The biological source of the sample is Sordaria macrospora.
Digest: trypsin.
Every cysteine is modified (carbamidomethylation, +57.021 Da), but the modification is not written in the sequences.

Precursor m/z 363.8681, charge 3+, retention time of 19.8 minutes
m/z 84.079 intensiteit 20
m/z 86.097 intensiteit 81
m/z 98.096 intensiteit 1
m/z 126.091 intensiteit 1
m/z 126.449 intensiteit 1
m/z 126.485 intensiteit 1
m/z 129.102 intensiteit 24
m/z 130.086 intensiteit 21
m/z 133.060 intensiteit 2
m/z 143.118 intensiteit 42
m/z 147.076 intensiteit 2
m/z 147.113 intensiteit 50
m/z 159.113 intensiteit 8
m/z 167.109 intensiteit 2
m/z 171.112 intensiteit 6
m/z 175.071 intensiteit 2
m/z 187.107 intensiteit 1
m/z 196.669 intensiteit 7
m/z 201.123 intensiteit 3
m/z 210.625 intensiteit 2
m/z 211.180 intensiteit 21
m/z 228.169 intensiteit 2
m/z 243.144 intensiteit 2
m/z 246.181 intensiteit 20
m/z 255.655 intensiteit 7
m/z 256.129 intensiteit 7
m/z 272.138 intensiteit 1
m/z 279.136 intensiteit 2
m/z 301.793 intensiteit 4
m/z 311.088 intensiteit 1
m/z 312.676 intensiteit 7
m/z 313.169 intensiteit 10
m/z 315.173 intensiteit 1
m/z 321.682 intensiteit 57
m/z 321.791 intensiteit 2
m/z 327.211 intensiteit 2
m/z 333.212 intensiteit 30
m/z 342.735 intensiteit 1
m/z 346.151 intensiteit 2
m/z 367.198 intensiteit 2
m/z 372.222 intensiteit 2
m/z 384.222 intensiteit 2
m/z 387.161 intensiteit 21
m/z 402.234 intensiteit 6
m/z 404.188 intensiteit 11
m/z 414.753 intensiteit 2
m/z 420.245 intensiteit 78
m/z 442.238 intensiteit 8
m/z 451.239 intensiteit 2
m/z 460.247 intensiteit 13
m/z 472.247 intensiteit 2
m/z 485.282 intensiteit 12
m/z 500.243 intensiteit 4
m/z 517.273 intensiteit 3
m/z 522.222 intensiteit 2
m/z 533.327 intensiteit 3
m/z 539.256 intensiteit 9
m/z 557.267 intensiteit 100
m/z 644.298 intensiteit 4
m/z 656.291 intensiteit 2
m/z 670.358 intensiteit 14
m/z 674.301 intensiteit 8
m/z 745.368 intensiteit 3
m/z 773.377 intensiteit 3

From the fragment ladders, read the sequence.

The precursor is at m/z 363.8681, its charge is 3+, and its neutral mass is 1088.582 Da.

y ladder from the C-terminus, baseline water + proton = 19.018:
y1 147.113: +128.095 = K
y2 246.181: +99.068 = V
y3 333.212: +87.031 = S
y4 420.245: +87.033 = S
y5 533.327: +113.082 = L/I
MH+ - last y ion: 556.26 = a gap, not read here

b series, N-terminal residue first, counted from a proton (1.007):
b2 171.112: +170.105 = a mass that would fit A + V, or G + L/I
b3 327.211: +156.099 = R
b4 442.238: +115.027 = D
b5 557.267: +115.029 = D
b6 670.358: +113.091 = L/I

These singly charged ions give only part of the sequence: {170.105}RDDLSSVK. L stands for leucine or isoleucine, which have the same mass.

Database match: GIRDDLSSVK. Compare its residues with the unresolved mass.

170.105 Da is GI, whose residues add up to 170.106.
Total: 1088.583 Da calculated, 1088.582 Da from the precursor.

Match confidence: 99%
Peak labels: 147.113 [y1], 246.181 [y2], 333.212 [y3], 167.109 [y3^2], 420.245 [y4], 210.625 [y4^2], 533.327 [y5], 460.247 [y8^2], 171.112 [b2], 327.211 [b3], 442.238 [b4], 557.267 [b5], 279.136 [b5^2], 670.358 [b6], 472.247 [b9^2], 129.102 [y1-H2O], 130.086 [y1-NH3], 228.169 [y2-H2O], 402.234 [y4-H2O], 745.368 [y7-H2O], 451.239 [y8-H2O^2], 539.256 [b5-H2O], 143.118 [a2], 147.076 [int(SS-CO)], 159.113 [int(SV-CO)], 175.071 [int(SS)], 187.107 [int(SV)], 201.123 [int(LS)], 387.161 [int(RDD)], 500.243 [int(IRDD)], 84.079 [imm(K-NH3)], 86.097 [imm(L/I)]